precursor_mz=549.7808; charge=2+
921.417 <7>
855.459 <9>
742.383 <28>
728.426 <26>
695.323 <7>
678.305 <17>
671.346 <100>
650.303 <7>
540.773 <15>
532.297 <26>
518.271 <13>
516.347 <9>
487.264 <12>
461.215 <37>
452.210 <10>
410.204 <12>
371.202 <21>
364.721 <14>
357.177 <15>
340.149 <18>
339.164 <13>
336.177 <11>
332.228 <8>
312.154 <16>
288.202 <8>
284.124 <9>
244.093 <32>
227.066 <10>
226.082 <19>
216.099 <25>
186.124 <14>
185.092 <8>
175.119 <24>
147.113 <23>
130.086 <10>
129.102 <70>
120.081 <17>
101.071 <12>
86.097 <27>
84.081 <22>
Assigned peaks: y6 = 671.346, b2 = 244.093, y7 = 742.383, imm. L/I = 86.097, a2 = 216.099, y1 = 175.119, b2-H2O = 226.082, b3-NH3 = 340.149, precursor-H2O++ = 540.773, b3 = 357.177, b3-H2O = 339.164, b4-H2O = 410.204, y4 = 487.264, a1 = 101.071, y6++ = 336.177, b2-NH3 = 227.066, y8 = 855.459, internal-PS = 185.092
Shortlist:
1) QDIAPSPSQR [firm]
Explained intensity: 50% | Backbone bonds with an ion: 5 of 9 | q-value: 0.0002 | Order not fixed by the main ion series: Q1-D2, P5-S6, P7-Q9

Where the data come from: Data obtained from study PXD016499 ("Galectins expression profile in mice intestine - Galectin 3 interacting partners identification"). This one is from Mus musculus. The sample: strain: C57BL/6; material: jejunum enterocytes. Proteolysis: trypsin. The spectra were recorded with HCD fragmentation.